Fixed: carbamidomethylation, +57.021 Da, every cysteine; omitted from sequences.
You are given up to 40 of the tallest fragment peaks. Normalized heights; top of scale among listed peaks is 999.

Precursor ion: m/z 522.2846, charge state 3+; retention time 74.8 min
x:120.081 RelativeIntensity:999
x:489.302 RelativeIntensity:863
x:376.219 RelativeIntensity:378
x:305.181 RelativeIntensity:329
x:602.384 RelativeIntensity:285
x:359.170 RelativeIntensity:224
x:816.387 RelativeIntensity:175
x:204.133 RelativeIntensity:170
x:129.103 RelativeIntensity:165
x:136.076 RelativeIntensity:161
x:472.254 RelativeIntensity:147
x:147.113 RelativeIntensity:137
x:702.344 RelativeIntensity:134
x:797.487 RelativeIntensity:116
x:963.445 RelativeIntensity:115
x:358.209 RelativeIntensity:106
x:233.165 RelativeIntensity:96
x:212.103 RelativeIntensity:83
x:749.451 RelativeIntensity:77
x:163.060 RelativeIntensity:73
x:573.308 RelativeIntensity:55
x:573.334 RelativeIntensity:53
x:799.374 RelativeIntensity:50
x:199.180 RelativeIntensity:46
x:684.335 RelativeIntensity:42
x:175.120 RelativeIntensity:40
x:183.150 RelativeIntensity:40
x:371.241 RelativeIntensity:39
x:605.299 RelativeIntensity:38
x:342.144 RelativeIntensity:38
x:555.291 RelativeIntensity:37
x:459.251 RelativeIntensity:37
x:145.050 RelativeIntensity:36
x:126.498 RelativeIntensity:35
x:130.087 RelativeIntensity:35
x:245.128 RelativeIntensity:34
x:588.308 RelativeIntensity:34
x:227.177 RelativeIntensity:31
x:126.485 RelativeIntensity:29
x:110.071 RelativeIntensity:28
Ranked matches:
1. NPFITENFILATGK (very strong)
PTMs: none
Calculated mass: 1563.8297 Da
Mass error: +1.5 ppm
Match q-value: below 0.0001
Source protein: eIF-2-alpha kinase activator GCN1 (SMACR_07644, A0A8S8ZWV6)
Protein positions: 2507-2520
Protein's organism: Sordaria macrospora
Neutral mass: 1563.832 Da
Residues the ladder does not order: N1-P2
Interpreted peaks: y1 (147.113); y2 (204.133); y3 (305.181); y4 (376.219); y5 (489.302); y6 (602.384); y7 (749.451); b2 (212.103); b3 (359.170); b4 (472.254); b5 (573.308); b6 (702.344); b7 (816.387); b8 (963.445); y1-H2O (129.103); y1-NH3 (130.087); y4-H2O (358.209); b3-NH3 (342.144); b5-H2O (555.291); b6-H2O (684.335); int IL-CO (199.180); int IL (227.177); int PF (245.128); imm(F) (120.081)

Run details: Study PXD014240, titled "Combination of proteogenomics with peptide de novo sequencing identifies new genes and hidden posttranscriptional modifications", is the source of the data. The sample analysed here came from Sordaria macrospora. Sample details: strain: R19027 (wild type); genotype: wild type; genome: PRJNA391581; material: mycelium; time: 7 days; medium: BMM liquid medium; method: trypsin digestion, pH 8. Peptides were generated by digestion with trypsin.